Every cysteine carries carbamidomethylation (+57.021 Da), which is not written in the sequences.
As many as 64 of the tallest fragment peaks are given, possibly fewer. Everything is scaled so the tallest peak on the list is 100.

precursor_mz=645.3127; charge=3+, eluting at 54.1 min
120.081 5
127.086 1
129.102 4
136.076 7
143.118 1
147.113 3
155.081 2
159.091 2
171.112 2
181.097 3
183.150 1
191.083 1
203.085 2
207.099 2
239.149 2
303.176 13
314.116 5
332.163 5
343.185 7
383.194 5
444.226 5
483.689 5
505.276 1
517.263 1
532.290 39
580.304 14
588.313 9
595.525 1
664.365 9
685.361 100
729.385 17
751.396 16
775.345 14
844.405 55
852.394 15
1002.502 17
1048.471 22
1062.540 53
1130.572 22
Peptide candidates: {"MAIQDDTPTYLPGLDQR": "90%"}
Modified residues: none | Chemical formula: C83H132N22O29S | Calculated mass: 1932.9251 Da | Mass error: -4.6 ppm | Bonds covered: 7 of 16 | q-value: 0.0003
Assigned peaks: 127.086 internal PG-CO | 136.076 imm(Y) | 143.118 internal GL-CO | 155.081 internal PG | 171.112 internal GL | 203.085 b2 | 303.176 y2 | 343.185 y6++ | 383.194 internal PGLD | 444.226 b4 | 580.304 y10++ | 588.313 y5 | 685.361 y6 | 1062.540 y9

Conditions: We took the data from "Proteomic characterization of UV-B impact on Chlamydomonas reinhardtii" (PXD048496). Source organism: Chlamydomonas reinhardtii. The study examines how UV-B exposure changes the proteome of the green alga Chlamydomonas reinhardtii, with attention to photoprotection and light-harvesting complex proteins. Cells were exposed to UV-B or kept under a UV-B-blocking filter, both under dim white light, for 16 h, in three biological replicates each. Experimental condition: material: cells, membrane-enriched pellet; treatment: control (UV-B blocked); time: 16 h; medium: High Salt Medium. The proteins underwent trypsin digestion. Spectra from Q Exactive HF.